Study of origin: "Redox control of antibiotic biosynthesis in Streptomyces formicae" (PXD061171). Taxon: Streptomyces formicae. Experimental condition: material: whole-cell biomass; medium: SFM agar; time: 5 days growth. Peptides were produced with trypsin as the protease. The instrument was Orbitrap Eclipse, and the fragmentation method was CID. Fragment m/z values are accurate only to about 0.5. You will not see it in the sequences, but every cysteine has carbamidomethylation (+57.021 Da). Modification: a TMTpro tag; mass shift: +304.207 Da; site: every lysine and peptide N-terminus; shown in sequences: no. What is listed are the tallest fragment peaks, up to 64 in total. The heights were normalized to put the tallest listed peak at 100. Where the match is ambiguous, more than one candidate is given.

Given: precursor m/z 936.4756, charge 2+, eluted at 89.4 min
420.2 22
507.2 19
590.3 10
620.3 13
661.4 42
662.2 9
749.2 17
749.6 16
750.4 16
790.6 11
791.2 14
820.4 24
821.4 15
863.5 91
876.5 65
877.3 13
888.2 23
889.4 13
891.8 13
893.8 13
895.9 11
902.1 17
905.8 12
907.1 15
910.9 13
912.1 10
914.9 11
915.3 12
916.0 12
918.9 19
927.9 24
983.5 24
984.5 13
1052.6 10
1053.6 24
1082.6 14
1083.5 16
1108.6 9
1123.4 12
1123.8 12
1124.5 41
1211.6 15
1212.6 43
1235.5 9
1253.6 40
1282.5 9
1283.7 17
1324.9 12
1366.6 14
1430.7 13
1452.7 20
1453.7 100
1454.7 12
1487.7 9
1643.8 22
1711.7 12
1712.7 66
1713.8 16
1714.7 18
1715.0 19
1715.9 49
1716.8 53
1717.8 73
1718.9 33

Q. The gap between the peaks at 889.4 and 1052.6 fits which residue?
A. Measured gap 163.2 versus residue mass 163.1: a match to tyrosine (Y).

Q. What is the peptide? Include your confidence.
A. DSIEAYVEAFGPGGR (near certain)

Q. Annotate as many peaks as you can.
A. y6 at 590.3; y7 at 661.4; y9 at 889.4; y10 at 1052.6; y14 at 1452.7; b1 at 420.2; b2 at 507.2; b3 at 620.3; b5 at 820.4; b6 at 983.5; b7 at 1082.6; b8 at 1211.6; b9 at 1282.5; y7 M+1 at 662.2; b5 M+1 at 821.4; b6 M+1 at 984.5